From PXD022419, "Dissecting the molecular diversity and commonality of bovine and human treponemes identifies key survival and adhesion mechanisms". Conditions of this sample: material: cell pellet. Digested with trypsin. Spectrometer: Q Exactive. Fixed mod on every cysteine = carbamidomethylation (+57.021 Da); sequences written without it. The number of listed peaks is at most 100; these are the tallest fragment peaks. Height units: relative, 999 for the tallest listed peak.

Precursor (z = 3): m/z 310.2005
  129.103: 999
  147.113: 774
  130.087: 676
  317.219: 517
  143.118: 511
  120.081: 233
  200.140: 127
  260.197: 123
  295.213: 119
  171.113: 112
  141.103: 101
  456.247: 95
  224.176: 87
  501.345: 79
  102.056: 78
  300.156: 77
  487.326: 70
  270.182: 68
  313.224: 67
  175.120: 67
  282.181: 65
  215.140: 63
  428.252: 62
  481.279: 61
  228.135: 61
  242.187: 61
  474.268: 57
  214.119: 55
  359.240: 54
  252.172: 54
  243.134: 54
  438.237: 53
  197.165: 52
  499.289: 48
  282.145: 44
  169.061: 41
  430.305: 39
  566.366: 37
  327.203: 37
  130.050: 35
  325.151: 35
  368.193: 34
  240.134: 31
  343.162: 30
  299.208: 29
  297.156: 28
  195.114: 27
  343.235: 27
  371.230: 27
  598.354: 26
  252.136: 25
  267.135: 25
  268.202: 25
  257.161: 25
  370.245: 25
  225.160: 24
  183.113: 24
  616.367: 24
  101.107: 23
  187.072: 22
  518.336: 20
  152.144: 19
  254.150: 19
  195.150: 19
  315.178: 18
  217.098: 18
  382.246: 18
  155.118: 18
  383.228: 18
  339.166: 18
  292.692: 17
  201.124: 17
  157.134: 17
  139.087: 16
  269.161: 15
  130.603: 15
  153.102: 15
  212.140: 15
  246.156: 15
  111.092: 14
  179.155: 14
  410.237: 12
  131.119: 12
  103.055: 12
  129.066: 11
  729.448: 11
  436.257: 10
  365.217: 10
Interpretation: AKLEGLGLK [almost certain, 99%]
PTMs: none
Chemical formula: C42H77N11O12
Calculated monoisotopic mass: 927.5753 Da
Precursor mass error: +4.7 ppm
Bond coverage: 7 of 8
Order not shown by the fragments: A1-K2
Fragment assignments: {"147.113": "y1", "260.197": "y2", "130.603": "y2^2", "317.219": "y3", "430.305": "y4", "487.326": "y5", "616.367": "y6", "729.448": "y7", "200.140": "b2", "313.224": "b3", "499.289": "b5", "129.103": "y1-H2O", "130.087": "y1-NH3", "242.187": "y2-H2O", "299.208": "y3-H2O", "598.354": "y6-H2O", "183.113": "b2-NH3", "295.213": "b3-H2O", "481.279": "b5-H2O", "383.228": "b8-NH3^2", "228.135": "internal-GLG", "282.145": "internal-LEG-H2O", "300.156": "internal-LEG", "371.230": "internal-KLE", "428.252": "internal-KLEG", "101.107": "Imm-K", "102.056": "Imm-E"}